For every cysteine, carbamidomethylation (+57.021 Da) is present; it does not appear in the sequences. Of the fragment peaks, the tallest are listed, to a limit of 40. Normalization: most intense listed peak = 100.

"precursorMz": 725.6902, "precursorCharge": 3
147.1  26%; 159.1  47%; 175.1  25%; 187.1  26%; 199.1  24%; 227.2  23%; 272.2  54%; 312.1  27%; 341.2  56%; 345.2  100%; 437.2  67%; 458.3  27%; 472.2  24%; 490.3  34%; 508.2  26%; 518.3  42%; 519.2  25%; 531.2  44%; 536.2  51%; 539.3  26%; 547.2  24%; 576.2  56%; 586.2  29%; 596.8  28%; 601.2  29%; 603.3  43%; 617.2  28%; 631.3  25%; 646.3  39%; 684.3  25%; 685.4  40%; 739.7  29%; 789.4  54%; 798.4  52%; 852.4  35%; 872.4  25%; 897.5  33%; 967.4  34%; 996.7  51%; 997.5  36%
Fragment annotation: 147.1 y1+ | 159.1 immonium W | 187.1 b2+ | 472.2 y4-H2O+ | 490.3 y4+ | 518.3 b5+ | 586.2 y5-NH3+ | 603.3 y5+ | 617.2 b6+ | 789.4 y6+
First choice: VSSDEVITPTDNGAWLNTQK (90%)
Calculated monoisotopic mass: 2174.0491 Da
Error: -0.2 ppm
Share of listed intensity explained: 24%
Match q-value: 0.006
From protein: DUF6603 domain-containing protein (Tery_1092, Q116W6)
Location: 316-335
Organism: Trichodesmium erythraeum

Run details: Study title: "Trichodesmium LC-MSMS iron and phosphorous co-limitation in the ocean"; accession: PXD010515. Source species: Trichodesmium erythraeum IMS101. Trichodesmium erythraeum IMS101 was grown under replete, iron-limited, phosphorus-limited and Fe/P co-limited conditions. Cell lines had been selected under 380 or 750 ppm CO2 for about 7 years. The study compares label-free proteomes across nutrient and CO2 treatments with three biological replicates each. Sample details: strain: IMS101. Proteolytic enzyme: trypsin. These spectra were measured on Orbitrap Fusion. Fragments were measured at unit resolution, so match them within 0.5 m/z.